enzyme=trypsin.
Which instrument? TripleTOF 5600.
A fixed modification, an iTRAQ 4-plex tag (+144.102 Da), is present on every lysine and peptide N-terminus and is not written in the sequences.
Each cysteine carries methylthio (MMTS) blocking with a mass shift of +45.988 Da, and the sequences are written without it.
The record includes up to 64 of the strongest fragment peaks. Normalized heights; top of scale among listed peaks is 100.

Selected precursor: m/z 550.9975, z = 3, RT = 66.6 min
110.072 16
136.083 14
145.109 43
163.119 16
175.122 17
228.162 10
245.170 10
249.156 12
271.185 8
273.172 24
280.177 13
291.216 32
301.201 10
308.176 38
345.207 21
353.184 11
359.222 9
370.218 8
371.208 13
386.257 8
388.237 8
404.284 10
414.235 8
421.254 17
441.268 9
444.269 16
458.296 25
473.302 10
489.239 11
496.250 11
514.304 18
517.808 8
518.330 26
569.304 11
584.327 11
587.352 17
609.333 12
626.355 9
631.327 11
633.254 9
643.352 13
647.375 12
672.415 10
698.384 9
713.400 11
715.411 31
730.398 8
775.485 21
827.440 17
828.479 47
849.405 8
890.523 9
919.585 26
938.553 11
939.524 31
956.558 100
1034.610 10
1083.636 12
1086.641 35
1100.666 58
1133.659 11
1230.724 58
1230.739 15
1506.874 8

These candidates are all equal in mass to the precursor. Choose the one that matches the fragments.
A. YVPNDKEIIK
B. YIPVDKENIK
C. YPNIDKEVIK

B, peptide YIPVDKENIK. Counting the matched b and y ions gives 3 for A, 10 for B and 3 for C.

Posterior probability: 99%
Identified fragments:
291.22  y1
647.38  y4
919.59  y5
1034.61  y6
517.81  y6^2
1230.72  y8
672.42  y9^2
308.18  b1
421.25  b2
1133.66  b7
280.18  a1
713.40  int. PVDKE
827.44  int. PVDKEN
145.11  intact tag